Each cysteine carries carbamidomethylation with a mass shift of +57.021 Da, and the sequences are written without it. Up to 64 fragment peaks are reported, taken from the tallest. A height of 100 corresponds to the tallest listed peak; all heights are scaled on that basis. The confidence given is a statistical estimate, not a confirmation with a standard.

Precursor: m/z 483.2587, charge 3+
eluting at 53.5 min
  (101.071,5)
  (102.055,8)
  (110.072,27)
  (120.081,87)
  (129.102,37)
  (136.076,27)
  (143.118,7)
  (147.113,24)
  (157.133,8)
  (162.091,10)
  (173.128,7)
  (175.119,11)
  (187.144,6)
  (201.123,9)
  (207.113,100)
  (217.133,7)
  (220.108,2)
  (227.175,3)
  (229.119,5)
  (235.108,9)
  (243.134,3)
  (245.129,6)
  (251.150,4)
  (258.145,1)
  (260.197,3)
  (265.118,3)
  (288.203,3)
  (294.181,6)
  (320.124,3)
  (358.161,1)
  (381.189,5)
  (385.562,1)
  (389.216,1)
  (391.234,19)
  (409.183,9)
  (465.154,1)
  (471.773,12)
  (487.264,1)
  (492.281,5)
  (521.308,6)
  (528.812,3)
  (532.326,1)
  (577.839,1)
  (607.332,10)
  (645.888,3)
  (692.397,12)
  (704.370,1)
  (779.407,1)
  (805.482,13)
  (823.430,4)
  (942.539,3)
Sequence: SFGDVHLSITPFK - almost certain, 99%
Calculated mass: 1446.7507 Da
Mass error: +2.5 ppm
Share of listed intensity explained: 76%
Bond coverage: 9 of 12
Fragment annotation:
  (101.071,5) n/a
  (102.055,8) n/a
  (110.072,27) immonium H
  (120.081,87) immonium F
  (129.102,37) y1-H2O
  (136.076,27) n/a
  (143.118,7) n/a
  (147.113,24) y1
  (157.133,8) n/a
  (162.091,10) n/a
  (173.128,7) LS-CO internal
  (175.119,11) n/a
  (187.144,6) n/a
  (201.123,9) LS internal
  (207.113,100) a2
  (217.133,7) PF-CO internal
  (220.108,2) n/a
  (227.175,3) n/a
  (229.119,5) n/a
  (235.108,9) b2
  (243.134,3) n/a
  (245.129,6) PF internal
  (251.150,4) HL internal
  (258.145,1) n/a
  (260.197,3) n/a
  (265.118,3) n/a
  (288.203,3) n/a
  (294.181,6) y2
  (320.124,3) FGD internal
  (358.161,1) n/a
  (381.189,5) n/a
  (385.562,1) n/a
  (389.216,1) n/a
  (391.234,19) y3
  (409.183,9) GDVH internal
  (465.154,1) n/a
  (471.773,12) y8^2+
  (487.264,1) n/a
  (492.281,5) y4
  (521.308,6) y9^2+
  (528.812,3) n/a
  (532.326,1) n/a
  (577.839,1) n/a
  (607.332,10) y11^2+
  (645.888,3) n/a
  (692.397,12) y6
  (704.370,1) n/a
  (779.407,1) n/a
  (805.482,13) y7
  (823.430,4) n/a
  (942.539,3) y8

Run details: Peptides were generated by digestion with trypsin. Tandem mass spectra were obtained on Q Exactive HF.